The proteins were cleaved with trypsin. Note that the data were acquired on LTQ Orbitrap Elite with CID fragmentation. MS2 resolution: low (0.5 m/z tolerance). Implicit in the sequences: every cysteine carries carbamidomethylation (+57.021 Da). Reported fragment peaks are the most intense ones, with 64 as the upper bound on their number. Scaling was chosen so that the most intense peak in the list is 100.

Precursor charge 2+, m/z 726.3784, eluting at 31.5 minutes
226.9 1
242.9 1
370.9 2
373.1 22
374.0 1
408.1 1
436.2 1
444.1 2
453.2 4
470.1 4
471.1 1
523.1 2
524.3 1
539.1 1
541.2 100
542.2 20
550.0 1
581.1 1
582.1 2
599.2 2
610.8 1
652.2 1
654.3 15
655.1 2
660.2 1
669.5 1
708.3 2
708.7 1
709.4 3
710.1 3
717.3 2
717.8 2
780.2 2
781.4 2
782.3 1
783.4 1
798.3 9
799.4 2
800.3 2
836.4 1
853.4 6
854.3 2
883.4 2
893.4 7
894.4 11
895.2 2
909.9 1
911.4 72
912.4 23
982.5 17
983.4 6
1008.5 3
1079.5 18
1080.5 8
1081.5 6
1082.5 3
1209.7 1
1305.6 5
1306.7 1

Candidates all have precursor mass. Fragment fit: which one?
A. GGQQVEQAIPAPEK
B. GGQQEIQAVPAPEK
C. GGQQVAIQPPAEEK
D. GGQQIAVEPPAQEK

A, namely GGQQVEQAIPAPEK. Per candidate, the matched b and y ions number 18 for A, 12 for B, 13 for C and 10 for D.

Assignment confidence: confident
Fragment annotation: y5 (541.2); b9 (911.4); b9 M+1 (912.4); y3 (373.1); y5 M+1 (542.2); b11 (1079.5); y9 (982.5); y6 (654.3); b9-NH3 (894.4); b8 (798.3); b11 M+1 (1080.5); b9-H2O (893.4); y8 (853.4); y9 M+1 (983.4); b13 (1305.6); b5 (470.1); b5-NH3 (453.2); b10 (1008.5); b7-NH3 (710.1); b9-NH3 M+1 (895.2); y7-NH3 (708.3); y4 (444.1); p-H2O++ (717.3); b8-H2O (780.2); y6 M+1 (655.1); y5-H2O (523.1); b4 (370.9); b8 M+1 (799.4); y8 M+1 (854.3); b13 M+1 (1306.7); b5 M+1 (471.1); y3 M+1 (374.0)